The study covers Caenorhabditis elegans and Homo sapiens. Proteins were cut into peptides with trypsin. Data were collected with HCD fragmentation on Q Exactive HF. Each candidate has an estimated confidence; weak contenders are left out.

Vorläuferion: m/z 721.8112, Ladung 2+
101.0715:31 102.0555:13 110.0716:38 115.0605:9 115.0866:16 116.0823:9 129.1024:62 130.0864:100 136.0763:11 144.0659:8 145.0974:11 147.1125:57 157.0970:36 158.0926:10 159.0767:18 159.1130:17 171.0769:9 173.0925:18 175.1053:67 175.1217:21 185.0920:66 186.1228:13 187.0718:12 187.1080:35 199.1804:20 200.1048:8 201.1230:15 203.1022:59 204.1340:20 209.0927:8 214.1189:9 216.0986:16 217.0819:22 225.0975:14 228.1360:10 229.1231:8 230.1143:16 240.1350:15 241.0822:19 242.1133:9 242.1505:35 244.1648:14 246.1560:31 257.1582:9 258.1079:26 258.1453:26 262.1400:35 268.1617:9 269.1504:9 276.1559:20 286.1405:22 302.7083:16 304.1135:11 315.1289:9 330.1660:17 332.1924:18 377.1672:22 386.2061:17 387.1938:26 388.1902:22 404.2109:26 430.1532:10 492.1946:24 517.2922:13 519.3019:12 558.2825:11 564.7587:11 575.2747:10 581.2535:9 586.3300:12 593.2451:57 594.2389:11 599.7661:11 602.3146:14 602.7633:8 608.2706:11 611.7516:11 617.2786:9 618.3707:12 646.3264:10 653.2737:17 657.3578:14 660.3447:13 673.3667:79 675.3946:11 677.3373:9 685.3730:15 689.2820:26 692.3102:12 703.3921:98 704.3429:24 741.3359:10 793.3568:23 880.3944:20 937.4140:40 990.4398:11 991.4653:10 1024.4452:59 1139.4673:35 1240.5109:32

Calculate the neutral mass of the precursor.
1441.608 Da; that is (m/z − 1.00728) times 2.

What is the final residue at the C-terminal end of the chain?
Lysine, written K.

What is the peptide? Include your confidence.
  TTTDSGSTVTDDDK [0.99]

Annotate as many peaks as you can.
147.1125,y1
262.1400,y2
377.1672,y3
492.1946,y4
593.2451,y5
692.3102,y6
793.3568,y7
880.3944,y8
937.4140,y9
1024.4452,y10
1139.4673,y11
1240.5109,y12
203.1022,b2
129.1024,y1-H2O
130.0864,y1-NH3
611.7516,y12-H2O(2+)
185.0920,b2-H2O
286.1405,b3-H2O
175.1053,a2
276.1559,a3
304.1135,internal TDS

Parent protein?
Conserved oligomeric Golgi complex subunit 2 (cogc-2, Q21444, Caenorhabditis elegans), residues 611 to 624.